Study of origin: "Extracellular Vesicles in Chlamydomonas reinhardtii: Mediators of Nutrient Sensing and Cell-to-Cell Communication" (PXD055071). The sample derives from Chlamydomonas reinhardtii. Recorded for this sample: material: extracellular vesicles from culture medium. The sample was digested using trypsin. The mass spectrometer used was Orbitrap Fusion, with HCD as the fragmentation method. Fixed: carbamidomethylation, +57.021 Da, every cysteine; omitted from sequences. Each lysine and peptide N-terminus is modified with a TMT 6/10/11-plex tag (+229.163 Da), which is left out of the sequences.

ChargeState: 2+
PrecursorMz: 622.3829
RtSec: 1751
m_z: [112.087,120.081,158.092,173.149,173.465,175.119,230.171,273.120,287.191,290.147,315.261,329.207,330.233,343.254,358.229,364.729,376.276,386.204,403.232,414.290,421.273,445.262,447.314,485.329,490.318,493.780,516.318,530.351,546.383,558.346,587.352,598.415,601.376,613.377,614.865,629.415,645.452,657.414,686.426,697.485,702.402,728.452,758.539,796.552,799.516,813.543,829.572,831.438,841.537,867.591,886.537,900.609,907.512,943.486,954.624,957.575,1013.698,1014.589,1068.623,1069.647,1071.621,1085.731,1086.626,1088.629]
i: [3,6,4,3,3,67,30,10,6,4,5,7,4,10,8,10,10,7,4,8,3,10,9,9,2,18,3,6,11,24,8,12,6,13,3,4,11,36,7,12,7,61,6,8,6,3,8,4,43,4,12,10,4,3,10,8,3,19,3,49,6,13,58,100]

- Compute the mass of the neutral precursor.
  1242.751 Da, calculated as (m/z − 1.00728) × 2.

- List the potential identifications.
  GASLVALIDR (confidence 0.99)

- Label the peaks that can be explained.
  R-NH3 immonium: 112.087
y1-NH3: 158.092
y1: 175.119
cleaved tag: 230.171
y2-NH3: 273.120
b1: 287.191
y2: 290.147
a2: 330.233
b2: 358.229
y3-NH3: 386.204
y3: 403.232
b3: 445.262
y4: 516.318
a4: 530.351
b4: 558.346
y5: 587.352
parent-H2O 2+: 613.377
a5: 629.415
b5: 657.414
y6: 686.426
b6: 728.452
a7: 813.543
b7: 841.537
y8: 886.537
b8: 954.624
y9: 957.575
b9: 1069.647